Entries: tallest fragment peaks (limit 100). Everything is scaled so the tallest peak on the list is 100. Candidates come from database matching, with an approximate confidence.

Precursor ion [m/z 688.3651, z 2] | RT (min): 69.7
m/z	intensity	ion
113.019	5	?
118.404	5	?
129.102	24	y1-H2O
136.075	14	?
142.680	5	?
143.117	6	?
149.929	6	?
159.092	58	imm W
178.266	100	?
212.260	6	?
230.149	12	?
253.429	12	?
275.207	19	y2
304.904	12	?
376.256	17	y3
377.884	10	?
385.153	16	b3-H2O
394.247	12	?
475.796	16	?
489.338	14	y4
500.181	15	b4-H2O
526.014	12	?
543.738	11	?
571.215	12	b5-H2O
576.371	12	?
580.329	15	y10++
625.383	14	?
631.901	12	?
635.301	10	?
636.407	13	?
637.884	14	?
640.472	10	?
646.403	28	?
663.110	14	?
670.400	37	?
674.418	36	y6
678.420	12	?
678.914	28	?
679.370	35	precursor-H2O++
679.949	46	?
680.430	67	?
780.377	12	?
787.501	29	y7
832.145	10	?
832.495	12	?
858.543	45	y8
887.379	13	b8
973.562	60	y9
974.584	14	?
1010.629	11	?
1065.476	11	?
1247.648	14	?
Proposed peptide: ESWDALNAITKK, probability 0.99
Bonds covered: 8 of 11; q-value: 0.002; From protein: Stalled ribosome sensor GCN1 (GCN1, Q92616); Residues: 2211-2222; Organism: Homo sapiens; Neutral mass: 1374.716 Da

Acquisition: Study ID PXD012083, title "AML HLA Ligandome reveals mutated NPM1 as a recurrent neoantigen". The sample derives from Homo sapiens. Sample conditions: clinical group: acute myeloid leukemia; extract: HLA-bound peptides (immunoprecipitation). Protease digestion: not performed. Fragmentation type: HCD.